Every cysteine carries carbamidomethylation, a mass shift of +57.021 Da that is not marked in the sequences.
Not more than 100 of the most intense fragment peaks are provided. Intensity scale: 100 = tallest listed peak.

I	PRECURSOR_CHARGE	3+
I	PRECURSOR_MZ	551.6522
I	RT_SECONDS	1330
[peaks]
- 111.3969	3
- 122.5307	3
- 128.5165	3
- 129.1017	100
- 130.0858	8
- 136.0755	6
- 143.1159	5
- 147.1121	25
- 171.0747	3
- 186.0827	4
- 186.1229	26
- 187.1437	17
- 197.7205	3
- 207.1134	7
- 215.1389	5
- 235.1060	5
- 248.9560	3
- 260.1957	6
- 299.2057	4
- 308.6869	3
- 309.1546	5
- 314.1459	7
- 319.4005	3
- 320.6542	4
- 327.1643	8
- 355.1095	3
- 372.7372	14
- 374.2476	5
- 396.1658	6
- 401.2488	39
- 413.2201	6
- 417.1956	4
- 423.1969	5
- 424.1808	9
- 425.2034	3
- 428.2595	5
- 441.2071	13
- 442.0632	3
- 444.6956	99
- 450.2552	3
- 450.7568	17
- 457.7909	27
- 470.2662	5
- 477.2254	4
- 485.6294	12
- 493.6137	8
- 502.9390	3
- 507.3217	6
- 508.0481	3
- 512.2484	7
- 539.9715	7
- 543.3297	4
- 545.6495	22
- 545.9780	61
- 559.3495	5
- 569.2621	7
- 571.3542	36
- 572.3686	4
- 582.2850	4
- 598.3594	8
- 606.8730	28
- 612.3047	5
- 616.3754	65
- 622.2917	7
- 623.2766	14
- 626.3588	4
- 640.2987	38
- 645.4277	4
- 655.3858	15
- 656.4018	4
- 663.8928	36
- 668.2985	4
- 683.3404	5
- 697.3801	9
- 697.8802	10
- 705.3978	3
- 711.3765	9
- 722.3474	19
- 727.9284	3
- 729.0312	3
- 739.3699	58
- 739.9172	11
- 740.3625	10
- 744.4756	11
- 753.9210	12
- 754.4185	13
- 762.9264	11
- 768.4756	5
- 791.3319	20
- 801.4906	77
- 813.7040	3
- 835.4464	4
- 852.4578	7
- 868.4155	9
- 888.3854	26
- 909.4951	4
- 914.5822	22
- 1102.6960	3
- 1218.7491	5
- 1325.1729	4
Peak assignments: y1-18 (129.1017); y8 (801.4906); y6 (616.3754); parent-17^3 (545.9780); b8 (739.3699); y8^2 (401.2488); b7 (640.2987); y14^2 (663.8928); y12^2 (571.3542); y13^2 (606.8730); y9^2 (457.7909); internal-GK (186.1229); y1 (147.1121); parent-18^3 (545.6495); y9 (914.5822); b8-17 (722.3474); y14-17^2 (655.3858); b7-17 (623.2766); y7^2 (372.7372); b16^2 iso1 (754.4185); b4 (441.2071); b16^2 (753.9210); y15^3 (485.6294); y7 (744.4756); b15^2 iso1 (697.8802); b15^2 (697.3801); a8 (711.3765); b4-17 (424.1808); y13-17^2 (598.3594); b3 (327.1643); y1-17 (130.0858); b6 (569.2621); b7-18 (622.2917); b5 (512.2484); b9 (852.4578); internal-NAGA (314.1459); y2 (260.1957); y10^2 (507.3217); y5 (559.3495); a7 (612.3047); b3-18 (309.1546); b4-18 (423.1969); internal-IGK (299.2057); b7^2 (320.6542); y6^2 (308.6869); a2 (171.0747)
Peptide call: [Gln->pyro-Glu]-QSKNAGAVIGKGGKNIK
Estimated probability: 99%
Mods: cyclisation to pyroglutamate on the N-terminus
Formula: C71H125N23O22
Calculated mass: 1651.9370 Da
Mass error: -1.3 ppm
Cleavages seen: 13 of 16
Precursor neutral mass: 1651.935 Da

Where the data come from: Organism: Homo sapiens. These are HCD spectra.